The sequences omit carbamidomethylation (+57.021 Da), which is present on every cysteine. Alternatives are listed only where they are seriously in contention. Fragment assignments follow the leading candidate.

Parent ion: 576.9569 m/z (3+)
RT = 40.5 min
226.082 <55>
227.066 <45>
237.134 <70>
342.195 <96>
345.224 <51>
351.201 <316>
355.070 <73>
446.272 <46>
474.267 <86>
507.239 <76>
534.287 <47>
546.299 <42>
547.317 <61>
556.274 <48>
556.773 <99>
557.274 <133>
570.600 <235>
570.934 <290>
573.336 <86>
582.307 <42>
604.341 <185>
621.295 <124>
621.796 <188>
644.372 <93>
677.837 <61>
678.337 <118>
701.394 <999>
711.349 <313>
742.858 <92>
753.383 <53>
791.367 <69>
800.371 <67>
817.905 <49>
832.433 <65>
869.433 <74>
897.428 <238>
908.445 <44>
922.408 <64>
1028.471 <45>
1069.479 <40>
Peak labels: y4 at 446.27, y5 +T at 547.32, y6 +G at 604.34, y7 +P at 701.39, y7(2+) at 351.20, y8 +M at 832.43, b2 +HV at 237.13, b5 +LTM at 582.31, b6 +E at 711.35, b7 +W at 897.43, b8 +M at 1028.47, y7-H2O(2+) at 342.20, a7 at 869.43
Assignment: HVLTMEWMPGTAVTR
Probability correct: 99%
Mods: none
Precursor error: +0.1 ppm
Bond coverage: 8 of 14
Neutral mass: 1727.849 Da
Order taken from the database: H1-V2, L3-M5, A12-R15

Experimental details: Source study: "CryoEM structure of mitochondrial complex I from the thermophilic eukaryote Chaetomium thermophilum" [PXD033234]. This one is from Thermochaetoides thermophila. Recorded for this sample: material: purified mitochondrial complex I. Protease used: trypsin. MS instrument: Orbitrap Fusion Lumos | fragmentation: HCD.